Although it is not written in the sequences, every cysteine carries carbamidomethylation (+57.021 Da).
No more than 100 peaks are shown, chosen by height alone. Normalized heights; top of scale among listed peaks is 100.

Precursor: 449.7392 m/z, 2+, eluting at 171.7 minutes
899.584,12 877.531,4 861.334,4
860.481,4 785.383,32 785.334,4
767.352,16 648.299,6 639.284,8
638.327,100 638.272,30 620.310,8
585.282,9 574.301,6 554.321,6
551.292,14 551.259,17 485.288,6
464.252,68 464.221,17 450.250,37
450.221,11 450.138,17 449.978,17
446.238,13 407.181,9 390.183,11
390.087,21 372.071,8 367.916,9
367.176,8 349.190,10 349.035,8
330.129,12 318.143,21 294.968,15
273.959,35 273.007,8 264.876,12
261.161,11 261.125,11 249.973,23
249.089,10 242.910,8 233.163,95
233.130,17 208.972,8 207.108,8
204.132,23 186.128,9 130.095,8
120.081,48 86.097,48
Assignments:
86.097	imm(L/I)
120.081	imm(F)
186.128	y2-H2O
204.132	y2
233.130	int PY-CO
233.163	a2
261.125	int PY
261.161	b2
318.143	int PYG
349.190	y3-H2O
446.238	y4-H2O
464.252	y4
551.292	y5
620.310	y6-H2O
638.327	y6
767.352	y7-H2O
785.383	y7
Candidate: LFSSPYGK
Confidence: 0.99
Runners-up: -
Chemical formula: C43H63N9O12
Theoretical neutral mass: 897.4596 Da
Mass error: +4.7 ppm
Intensity explained: 55%
Bond coverage: 5 of 7
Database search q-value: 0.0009
Precursor neutral mass: 897.464 Da

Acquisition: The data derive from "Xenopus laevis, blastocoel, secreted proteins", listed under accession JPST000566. Taxon: Xenopus laevis. Enzymatic digestion was performed using trypsin.